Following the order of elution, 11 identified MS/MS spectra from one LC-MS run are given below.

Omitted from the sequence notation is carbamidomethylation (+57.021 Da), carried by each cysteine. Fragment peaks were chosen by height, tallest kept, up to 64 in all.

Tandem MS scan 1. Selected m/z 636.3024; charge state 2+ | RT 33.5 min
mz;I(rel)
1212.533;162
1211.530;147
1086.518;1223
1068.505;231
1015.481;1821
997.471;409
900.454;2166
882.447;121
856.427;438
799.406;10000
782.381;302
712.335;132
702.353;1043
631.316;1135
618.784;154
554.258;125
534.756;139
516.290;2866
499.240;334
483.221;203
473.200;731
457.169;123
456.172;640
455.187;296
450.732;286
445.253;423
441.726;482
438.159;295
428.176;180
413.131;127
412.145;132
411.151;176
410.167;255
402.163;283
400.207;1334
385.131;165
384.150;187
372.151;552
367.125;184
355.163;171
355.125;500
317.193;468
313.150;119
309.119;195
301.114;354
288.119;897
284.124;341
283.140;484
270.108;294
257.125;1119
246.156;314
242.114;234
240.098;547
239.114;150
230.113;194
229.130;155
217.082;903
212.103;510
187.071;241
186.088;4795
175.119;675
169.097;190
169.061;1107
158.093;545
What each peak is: 158.09: a2, 169.06: b2-NH3, 169.10: internal-PA, 175.12: y1, 186.09: b2, 187.07: internal-AD, 217.08: internal-DT, 229.13: a3, 239.11: b3-H2O, 240.10: b3-NH3, 246.16: y2, 257.13: b3, 270.11: internal-ADT-H2O, 284.12: internal-PAD, 288.12: internal-ADT, 301.11: internal-NAD, 317.19: y3, 355.13: b4-NH3, 355.16: internal-PADA, 372.15: b4, 400.21: y8(2+), 402.16: internal-NADT, 441.73: y9-H2O(2+), 445.25: y4, 450.73: y9(2+), 455.19: b5-H2O, 456.17: b5-NH3, 473.20: b5, 483.22: internal-PADAQ, 499.24: y10-H2O(2+), 516.29: y5, 534.76: y11-H2O(2+), 554.26: internal-PADAQA, 631.32: y6, 702.35: y7, 782.38: y8-NH3, 799.41: y8, 882.45: y9-H2O, 900.45: y9, 997.47: y10-H2O, 1015.48: y10, 1068.51: y11-H2O, 1086.52: y11
Match: ANADTPADAQAAR
Chance of being right: 99%
Other candidates: none found
Modifications: none | Formula: C50H82N18O21 | Theoretical neutral mass: 1270.5902 Da | Stretches of unproven order: A1-N2

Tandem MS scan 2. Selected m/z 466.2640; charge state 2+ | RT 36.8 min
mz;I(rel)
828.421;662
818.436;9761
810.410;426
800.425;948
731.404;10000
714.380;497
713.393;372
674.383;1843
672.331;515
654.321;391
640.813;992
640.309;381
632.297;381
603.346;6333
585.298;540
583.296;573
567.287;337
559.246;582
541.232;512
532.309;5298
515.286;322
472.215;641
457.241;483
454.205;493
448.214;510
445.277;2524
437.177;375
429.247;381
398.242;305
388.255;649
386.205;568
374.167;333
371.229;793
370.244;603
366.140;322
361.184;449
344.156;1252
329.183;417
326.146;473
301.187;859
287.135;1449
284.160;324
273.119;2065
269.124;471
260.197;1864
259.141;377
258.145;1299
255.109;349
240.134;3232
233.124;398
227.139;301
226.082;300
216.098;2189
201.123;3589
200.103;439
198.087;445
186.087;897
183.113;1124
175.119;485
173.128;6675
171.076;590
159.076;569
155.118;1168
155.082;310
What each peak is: 159.08: internal-AS, 173.13: a2, 183.11: b2-H2O, 186.09: internal-GQ, 198.09: internal-SGA-H2O, 200.10: internal-GAA, 201.12: b2, 216.10: internal-SGA, 240.13: b3-H2O, 255.11: internal-SGQ-H2O, 258.15: b3, 260.20: y2, 273.12: internal-SGQ, 287.14: internal-SGAA, 301.19: a4, 329.18: b4, 344.16: internal-ASGQ, 370.24: y3-H2O, 371.23: y3-NH3, 386.21: internal-SGQL, 388.26: y3, 445.28: y4, 515.29: y5-NH3, 532.31: y5, 603.35: y6, 654.32: b8-H2O, 672.33: b8, 674.38: y7, 713.39: y8-H2O, 714.38: y8-NH3, 731.40: y8, 800.43: y9-H2O, 818.44: y9
Match: LSGAASGQLK
Chance of being right: 99%
Other candidates: none found
Modifications: none | Formula: C39H70N12O14 | Theoretical neutral mass: 930.5134 Da | Stretches of unproven order: L9-K10

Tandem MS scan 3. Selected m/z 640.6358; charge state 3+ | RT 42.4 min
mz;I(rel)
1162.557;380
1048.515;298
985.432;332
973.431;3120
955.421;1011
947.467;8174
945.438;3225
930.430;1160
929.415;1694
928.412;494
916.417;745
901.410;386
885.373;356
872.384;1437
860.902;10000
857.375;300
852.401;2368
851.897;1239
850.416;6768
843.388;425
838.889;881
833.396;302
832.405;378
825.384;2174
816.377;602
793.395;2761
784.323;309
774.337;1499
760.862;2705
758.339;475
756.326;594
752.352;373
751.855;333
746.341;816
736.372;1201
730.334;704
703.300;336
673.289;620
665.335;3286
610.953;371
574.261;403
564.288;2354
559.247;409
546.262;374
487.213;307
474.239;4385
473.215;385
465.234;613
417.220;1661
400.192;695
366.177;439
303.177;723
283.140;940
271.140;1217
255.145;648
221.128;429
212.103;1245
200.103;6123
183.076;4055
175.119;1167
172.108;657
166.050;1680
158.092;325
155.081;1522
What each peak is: 155.08: internal-PG, 158.09: y1-NH3, 172.11: a2, 175.12: y1, 183.08: b2-NH3, 200.10: b2, 212.10: internal-PGG, 271.14: b3, 283.14: internal-PGGA, 303.18: y3, 400.19: y4-NH3, 417.22: y4, 465.23: y10-H2O(2+), 474.24: y10(2+), 487.21: b5, 564.29: y5, 665.34: y6, 736.37: y7, 751.86: y15-H2O(2+), 752.35: y15-H2O(2+) iso1, 758.34: b7, 760.86: y15(2+), 793.40: y8, 816.38: y16-H2O(2+), 825.38: y16(2+), 832.41: y9-H2O, 833.40: y9-NH3, 850.42: y9, 851.90: y17-H2O(2+), 852.40: y17-H2O(2+) iso1, 860.90: y17(2+), 872.38: b8, 916.42: y18-NH3(2+), 945.44: a9, 947.47: y10, 955.42: b9-H2O, 973.43: b9, 1048.52: y11, 1162.56: y12
Match: AQAESRDNTPGGATFNGAR
Chance of being right: 99%
Other candidates: none found
Modifications: none | Formula: C77H122N28O30 | Theoretical neutral mass: 1918.8882 Da | Stretches of unproven order: A1-Q2, R6-D7, G17-A18

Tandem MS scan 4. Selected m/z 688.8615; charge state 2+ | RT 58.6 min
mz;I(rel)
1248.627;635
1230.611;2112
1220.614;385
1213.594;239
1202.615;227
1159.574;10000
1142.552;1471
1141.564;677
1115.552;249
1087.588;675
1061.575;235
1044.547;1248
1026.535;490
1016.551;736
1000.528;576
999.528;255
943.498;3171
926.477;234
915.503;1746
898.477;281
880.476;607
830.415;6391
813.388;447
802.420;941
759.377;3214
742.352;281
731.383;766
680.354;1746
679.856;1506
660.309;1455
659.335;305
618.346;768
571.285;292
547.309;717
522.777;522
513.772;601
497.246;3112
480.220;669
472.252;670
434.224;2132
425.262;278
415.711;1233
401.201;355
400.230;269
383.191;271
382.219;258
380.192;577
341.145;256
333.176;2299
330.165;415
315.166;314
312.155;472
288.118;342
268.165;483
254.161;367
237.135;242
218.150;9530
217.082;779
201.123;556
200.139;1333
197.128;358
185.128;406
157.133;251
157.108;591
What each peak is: 157.13: internal-AL-CO, 185.13: internal-AL, 200.14: y2-H2O, 201.12: y2-NH3, 217.08: internal-TD, 218.15: y2, 237.14: b2-NH3, 254.16: b2, 288.12: internal-TDA, 312.16: internal-LTD-H2O, 315.17: y3-H2O, 330.17: internal-LTD, 333.18: y3, 341.15: internal-PQD, 380.19: b6(2+), 382.22: b3, 401.20: internal-ALTD, 415.71: b7(2+), 434.22: y4, 472.25: b8(2+), 480.22: b4-NH3, 497.25: b4, 513.77: b9-H2O(2+), 522.78: b9(2+), 547.31: y5, 571.29: b10-H2O(2+), 618.35: y6, 660.31: b5, 679.86: precursor-H2O(2+), 680.35: precursor-NH3(2+), 731.38: a6, 742.35: b6-NH3, 759.38: b6, 802.42: a7, 813.39: b7-NH3, 830.42: b7, 880.48: y8, 915.50: a8, 926.48: b8-NH3, 943.50: b8, 1016.55: a9, 1026.54: b9-H2O, 1044.55: b9, 1141.56: b10-H2O, 1142.55: b10-NH3, 1159.57: b10, 1202.62: y11-H2O, 1213.59: b11-NH3, 1220.61: y11, 1230.61: b11
Match: RPQDYVALTDAK
Chance of being right: 99%
Other candidates: none found
Modifications: none | Formula: C60H97N17O20 | Theoretical neutral mass: 1375.7096 Da | Stretches of unproven order: none

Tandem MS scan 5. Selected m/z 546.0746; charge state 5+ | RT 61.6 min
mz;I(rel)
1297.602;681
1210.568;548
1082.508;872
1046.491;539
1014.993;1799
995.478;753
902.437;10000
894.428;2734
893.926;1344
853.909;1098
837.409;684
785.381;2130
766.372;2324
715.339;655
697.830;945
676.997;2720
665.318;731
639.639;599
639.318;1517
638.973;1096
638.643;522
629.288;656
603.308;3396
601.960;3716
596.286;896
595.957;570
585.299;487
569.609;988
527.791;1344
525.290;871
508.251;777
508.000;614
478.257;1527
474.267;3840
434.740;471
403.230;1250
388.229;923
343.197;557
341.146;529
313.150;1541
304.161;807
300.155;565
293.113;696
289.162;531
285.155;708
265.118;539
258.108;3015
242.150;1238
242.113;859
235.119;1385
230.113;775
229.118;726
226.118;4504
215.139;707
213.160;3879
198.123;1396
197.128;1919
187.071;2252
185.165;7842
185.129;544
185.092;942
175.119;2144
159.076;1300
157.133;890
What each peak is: 157.13: internal-LA-CO, 159.08: internal-GE-CO, 175.12: y1, 185.13: internal-LA, 185.17: a2, 187.07: internal-GE, 198.12: internal-PQ-CO, 213.16: b2, 226.12: internal-PQ, 229.12: internal-ID, 230.11: internal-QE-CO, 235.12: internal-PH, 242.15: internal-LAG, 258.11: internal-QE, 289.16: y2, 300.16: internal-GEI, 341.15: internal-DPQ, 388.23: y3, 525.29: y4, 569.61: y14(3+), 601.96: y15(3+), 677.00: y17(3+), 715.34: y18(3+), 785.38: y13(2+), 853.91: y14(2+), 893.93: y15-NH3(2+), 894.43: y15-NH3(2+) iso1, 902.44: y15(2+), 995.48: y8-NH3, 1014.99: y17(2+)
Match: VLAGEIDPQPHSGRQEMLENHVNR
Chance of being right: 90%
Other candidates: none found
Modifications: none | Formula: C114H184N38O38S | Theoretical neutral mass: 2725.3354 Da | Stretches of unproven order: V1-L2, A3-I6, P8-Q9, S12-N20

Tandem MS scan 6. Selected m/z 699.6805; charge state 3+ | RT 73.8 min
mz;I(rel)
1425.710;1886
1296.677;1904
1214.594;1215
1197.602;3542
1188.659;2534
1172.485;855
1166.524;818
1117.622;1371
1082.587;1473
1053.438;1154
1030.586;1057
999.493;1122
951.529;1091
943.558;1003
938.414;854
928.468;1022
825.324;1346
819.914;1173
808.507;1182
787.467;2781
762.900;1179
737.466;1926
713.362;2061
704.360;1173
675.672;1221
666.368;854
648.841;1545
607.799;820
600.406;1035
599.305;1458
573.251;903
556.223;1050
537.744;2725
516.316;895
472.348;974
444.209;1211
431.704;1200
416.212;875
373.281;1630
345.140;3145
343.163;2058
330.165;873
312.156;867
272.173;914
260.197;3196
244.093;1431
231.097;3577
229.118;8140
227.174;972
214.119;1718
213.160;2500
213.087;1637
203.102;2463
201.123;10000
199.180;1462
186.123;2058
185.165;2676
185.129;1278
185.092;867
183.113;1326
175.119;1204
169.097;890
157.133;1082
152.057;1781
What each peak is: 185.17: internal-VL-CO, 186.12: internal-NV-CO, 199.18: internal-LL-CO, 201.12: a2, 203.10: internal-ET-CO, 213.09: internal-ET-H2O, 213.16: internal-VL, 214.12: internal-NV, 227.17: internal-LL, 229.12: b2, 231.10: internal-ET, 244.09: internal-EN, 260.20: y2, 312.16: b3-H2O, 330.17: b3, 343.16: internal-ENV, 345.14: internal-TEN, 373.28: y3, 444.21: internal-TENV, 472.35: y4, 556.22: b5-NH3, 573.25: b5, 599.31: y10(2+), 600.41: y5, 648.84: y11(2+), 704.36: y12-H2O(2+), 713.36: y12(2+), 737.47: y6, 762.90: y13(2+), 808.51: y7, 819.91: y14(2+), 999.49: y17(2+), 1082.59: y9, 1197.60: y10, 1296.68: y11, 1425.71: y12
Match: VETENVEVDNCAHQVLLK
Chance of being right: 99%
Other candidates: none found
Modifications: only the fixed ones | Formula: C88H145N25O32S | Theoretical neutral mass: 2096.0208 Da | Stretches of unproven order: N10-C11, L17-K18

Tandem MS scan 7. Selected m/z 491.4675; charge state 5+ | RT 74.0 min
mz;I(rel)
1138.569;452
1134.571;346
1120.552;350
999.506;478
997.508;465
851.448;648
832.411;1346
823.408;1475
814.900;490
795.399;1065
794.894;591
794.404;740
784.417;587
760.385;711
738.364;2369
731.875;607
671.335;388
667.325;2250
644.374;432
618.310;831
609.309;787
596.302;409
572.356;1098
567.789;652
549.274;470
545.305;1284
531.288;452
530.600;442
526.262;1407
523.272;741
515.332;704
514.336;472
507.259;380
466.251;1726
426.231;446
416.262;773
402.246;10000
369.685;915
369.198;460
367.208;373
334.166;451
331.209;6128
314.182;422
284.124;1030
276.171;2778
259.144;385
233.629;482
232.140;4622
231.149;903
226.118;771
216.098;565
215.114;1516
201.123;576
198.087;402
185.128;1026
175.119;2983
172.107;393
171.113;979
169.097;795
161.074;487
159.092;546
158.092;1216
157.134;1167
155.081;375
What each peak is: 158.09: y1-NH3, 169.10: internal-PA, 171.11: internal-GL, 175.12: y1, 215.11: y2-NH3, 226.12: internal-PQ, 232.14: y2, 259.14: b2-NH3, 276.17: b2, 284.12: internal-PAD, 314.18: y3-NH3, 331.21: y3, 402.25: y4, 515.33: y5, 526.26: internal-PADGGK, 572.36: y6
Match: FKPADGGKPQFVHTLNGSGLAVGR
Chance of being right: 90%
Other candidates: none found
Modifications: none | Formula: C110H173N33O31 | Theoretical neutral mass: 2452.2975 Da | Stretches of unproven order: F1-K2, P3-S18
Another precursor seems to contribute: IAADKGLDLSQIAGSGPHGR (4+, m/z 491.51): 185.13: b2, 369.20: y3, 466.25: y4, 523.27: y5, 667.33: y7, 738.36: y8, 784.42: b8, 851.45: y9

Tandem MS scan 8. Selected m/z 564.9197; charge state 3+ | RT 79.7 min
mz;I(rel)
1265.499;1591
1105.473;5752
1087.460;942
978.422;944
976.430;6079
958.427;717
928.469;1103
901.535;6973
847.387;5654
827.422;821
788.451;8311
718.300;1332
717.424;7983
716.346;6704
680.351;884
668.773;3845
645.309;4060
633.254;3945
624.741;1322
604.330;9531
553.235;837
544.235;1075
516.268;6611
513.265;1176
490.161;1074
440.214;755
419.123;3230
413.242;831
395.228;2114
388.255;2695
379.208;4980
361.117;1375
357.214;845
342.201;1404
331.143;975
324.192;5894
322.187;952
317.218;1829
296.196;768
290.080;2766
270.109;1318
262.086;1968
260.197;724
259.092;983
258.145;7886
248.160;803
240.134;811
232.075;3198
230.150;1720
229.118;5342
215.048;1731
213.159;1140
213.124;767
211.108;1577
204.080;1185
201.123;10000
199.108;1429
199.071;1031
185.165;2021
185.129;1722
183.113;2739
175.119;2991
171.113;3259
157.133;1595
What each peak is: 175.12: y1, 230.15: a3, 240.13: b3-H2O, 258.15: b3, 322.19: y2, 331.14: internal-VAC, 357.21: b4, 361.12: internal-ACE, 379.21: y3, 419.12: internal-CEE, 490.16: internal-ACEE, 516.27: y4, 544.24: y9-H2O(2+), 553.24: y9(2+), 624.74: y10-NH3(2+), 633.25: y10(2+), 645.31: y5, 668.77: y11(2+), 716.35: y6, 847.39: y7, 958.43: y8-H2O, 976.43: y8, 1087.46: y9-H2O, 1105.47: y9, 1265.50: y10
Match: SGIVACEEMAEHGFR
Chance of being right: 99%
Other candidates: none found
Modifications: only the fixed ones | Formula: C70H109N21O24S2 | Theoretical neutral mass: 1691.7396 Da | Stretches of unproven order: S1-I3
Another precursor seems to contribute: EVLAISEAGLK (2+, m/z 565.33): 229.12: b2, 260.20: y2, 317.22: y3, 342.20: b3, 388.26: y4, 413.24: b4, 604.33: y6, 788.45: y8, 901.54: y9

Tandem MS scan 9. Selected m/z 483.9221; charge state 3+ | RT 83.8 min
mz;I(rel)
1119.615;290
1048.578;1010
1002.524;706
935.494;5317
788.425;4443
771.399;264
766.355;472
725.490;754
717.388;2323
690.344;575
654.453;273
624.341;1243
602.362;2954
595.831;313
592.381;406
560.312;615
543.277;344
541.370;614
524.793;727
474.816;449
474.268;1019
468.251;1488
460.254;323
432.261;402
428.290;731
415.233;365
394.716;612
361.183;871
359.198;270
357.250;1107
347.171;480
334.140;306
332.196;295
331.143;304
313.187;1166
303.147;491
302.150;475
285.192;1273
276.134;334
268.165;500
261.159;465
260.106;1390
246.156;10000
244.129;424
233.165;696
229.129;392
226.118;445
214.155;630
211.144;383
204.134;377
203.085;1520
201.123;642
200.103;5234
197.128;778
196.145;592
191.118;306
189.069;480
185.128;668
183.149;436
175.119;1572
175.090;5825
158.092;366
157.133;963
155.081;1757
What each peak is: 157.13: internal-AL-CO, 158.09: y1-NH3, 175.09: a2, 175.12: y1, 185.13: internal-AL, 189.07: internal-MG, 200.10: internal-GAA, 203.09: b2, 229.13: y2-NH3, 233.17: internal-LF-CO, 244.13: internal-DK, 246.16: y2, 260.11: b3, 261.16: internal-LF, 303.15: a4, 331.14: b4, 332.20: internal-ALF, 334.14: internal-FAD, 359.20: y6(2+), 361.18: y3, 394.72: y7(2+), 468.25: y8(2+), 474.27: y4, 524.79: y9(2+), 560.31: y10(2+), 595.83: y11(2+), 602.36: y5, 624.34: y12(2+), 717.39: y6, 771.40: y7-NH3, 788.43: y7, 935.49: y8, 1048.58: y9, 1119.62: y10
Match: AMGAALFADKIDAR
Chance of being right: 99%
Other candidates: none found
Modifications: none | Formula: C63H104N18O19S | Theoretical neutral mass: 1448.7446 Da | Stretches of unproven order: A1-M2
Another precursor seems to contribute: QIALIAPIK (2+, m/z 483.82): 313.19: b3, 357.25: y3, 428.29: y4, 541.37: y5, 654.45: y6, 725.49: y7

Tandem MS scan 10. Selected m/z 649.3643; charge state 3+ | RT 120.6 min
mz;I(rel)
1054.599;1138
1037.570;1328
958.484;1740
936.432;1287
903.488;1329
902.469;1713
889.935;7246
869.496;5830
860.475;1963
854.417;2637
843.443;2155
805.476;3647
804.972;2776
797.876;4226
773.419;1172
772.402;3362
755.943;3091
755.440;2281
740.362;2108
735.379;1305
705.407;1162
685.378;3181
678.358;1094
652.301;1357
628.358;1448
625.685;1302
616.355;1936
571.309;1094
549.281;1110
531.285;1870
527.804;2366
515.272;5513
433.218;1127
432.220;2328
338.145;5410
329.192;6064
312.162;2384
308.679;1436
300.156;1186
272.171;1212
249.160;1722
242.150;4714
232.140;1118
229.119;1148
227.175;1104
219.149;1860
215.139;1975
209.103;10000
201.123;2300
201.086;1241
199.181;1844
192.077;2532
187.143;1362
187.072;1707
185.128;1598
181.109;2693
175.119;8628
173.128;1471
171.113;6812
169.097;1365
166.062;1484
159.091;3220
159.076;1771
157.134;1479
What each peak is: 175.12: y1, 181.11: a2, 209.10: b2, 300.16: internal-LDA, 308.68: y5(2+), 338.15: b3, 527.80: y9(2+), 616.36: y5, 625.69: y16(3+), 755.44: y13(2+), 755.94: y13(2+) iso1, 804.97: y14(2+), 805.48: y14(2+) iso1, 869.50: y15(2+), 1037.57: y9-NH3, 1054.60: y9
Match: AHEVTLLQPLLDAVRDR
Chance of being right: 90%
Other candidates: none found
Modifications: none | Formula: C85H144N26O26 | Theoretical neutral mass: 1945.0745 Da | Stretches of unproven order: T5-Q8, P9-D12, A13-D16

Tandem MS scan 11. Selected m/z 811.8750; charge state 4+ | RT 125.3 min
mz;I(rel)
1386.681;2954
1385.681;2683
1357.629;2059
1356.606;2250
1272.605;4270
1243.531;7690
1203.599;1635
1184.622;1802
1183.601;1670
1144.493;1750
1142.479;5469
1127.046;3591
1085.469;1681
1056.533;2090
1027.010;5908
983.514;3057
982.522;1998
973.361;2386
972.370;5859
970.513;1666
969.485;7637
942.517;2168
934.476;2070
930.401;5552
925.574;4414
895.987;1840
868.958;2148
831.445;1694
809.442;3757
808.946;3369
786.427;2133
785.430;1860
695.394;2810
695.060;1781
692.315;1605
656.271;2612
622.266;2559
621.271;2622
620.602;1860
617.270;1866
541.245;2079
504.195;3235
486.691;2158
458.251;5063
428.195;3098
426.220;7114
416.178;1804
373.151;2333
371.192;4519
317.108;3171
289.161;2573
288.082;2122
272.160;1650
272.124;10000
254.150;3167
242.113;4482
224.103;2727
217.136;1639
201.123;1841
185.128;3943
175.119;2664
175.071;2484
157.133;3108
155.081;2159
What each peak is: 175.07: a2, 175.12: y1, 224.10: internal-PGS-H2O, 242.11: internal-PGS, 254.15: internal-VGP, 272.16: internal-ITG, 289.16: y3, 317.11: b4, 373.15: internal-PGSM, 416.18: b5, 426.22: y4, 486.69: y9(2+), 504.20: internal-PGSMM, 541.25: y5, 620.60: y18(3+), 622.27: y12(2+), 656.27: y6, 930.40: y18(2+), 972.37: y9, 1142.48: y11, 1243.53: y12, 1272.61: b13, 1356.61: y13, 1385.68: b14, 1386.68: b14 iso1
Match: DSGGVVGPHTFFALPGSMMITGLSNDDDHGGR
Chance of being right: 90%
Other candidates: none found
Modifications: none | Formula: C138H210N40O47S2 | Theoretical neutral mass: 3243.4713 Da | Stretches of unproven order: D1-G4, V6-A13, P15-M19, G22-L23, S24-D26

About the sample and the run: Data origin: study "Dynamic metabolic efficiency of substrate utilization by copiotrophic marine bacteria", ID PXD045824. Species listed for the study: Alteromonas macleodii and Ruegeria pomeroyi DSS-3. Sample conditions: strain: DSS-3; material: cells; medium: glucose + acetate. Proteins were subjected to digestion with trypsin. The experiment used Orbitrap Fusion as its mass spectrometer.